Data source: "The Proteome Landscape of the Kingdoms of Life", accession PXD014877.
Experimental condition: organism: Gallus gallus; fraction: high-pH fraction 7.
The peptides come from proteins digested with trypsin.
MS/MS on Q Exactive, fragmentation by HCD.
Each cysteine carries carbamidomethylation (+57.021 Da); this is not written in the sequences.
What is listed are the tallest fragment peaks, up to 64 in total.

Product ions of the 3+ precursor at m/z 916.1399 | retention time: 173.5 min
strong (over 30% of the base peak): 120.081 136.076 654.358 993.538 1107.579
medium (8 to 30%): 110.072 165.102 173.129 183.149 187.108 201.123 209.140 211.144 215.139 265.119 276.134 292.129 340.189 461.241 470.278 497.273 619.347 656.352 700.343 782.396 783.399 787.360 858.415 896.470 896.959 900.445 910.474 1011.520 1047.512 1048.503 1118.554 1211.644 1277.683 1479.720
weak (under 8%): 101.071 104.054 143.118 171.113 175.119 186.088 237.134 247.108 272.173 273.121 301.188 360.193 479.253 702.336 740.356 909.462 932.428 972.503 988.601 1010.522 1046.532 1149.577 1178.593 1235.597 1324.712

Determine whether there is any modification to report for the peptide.
Modifications to report: none.

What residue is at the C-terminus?
That is arginine (R).

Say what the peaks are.
175.119 y1; 272.173 y2; 470.278 y4; 654.358 y6; 783.399 y7; 993.538 y9; 497.273 y9++; 1107.579 y10; 1277.683 y12; 265.119 b2; 479.253 b4; 1178.593 b11; 247.108 b2-H2O; 360.193 b3-H2O; 461.241 b4-H2O; 1047.512 b10-H2O; 143.118 internal GL-CO; 171.113 internal GL; 183.149 internal PL-CO; 186.088 internal QG; 211.144 internal PL; 215.139 internal TI; 292.129 internal YQ; 340.189 internal PLE; 101.071 Imm-Q; 136.076 Imm-Y

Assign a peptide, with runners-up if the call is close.
YTITLETGEGLYQGINPLEPSPTPR (firm)
Probably mixed in: FQGTELDQGLESGHIPGAVNMPFSTFLTESGHEK (4+, m/z 915.94): 276.134 b2; 787.360 y7; 900.445 y8; 1235.597 y11; 1479.720 y13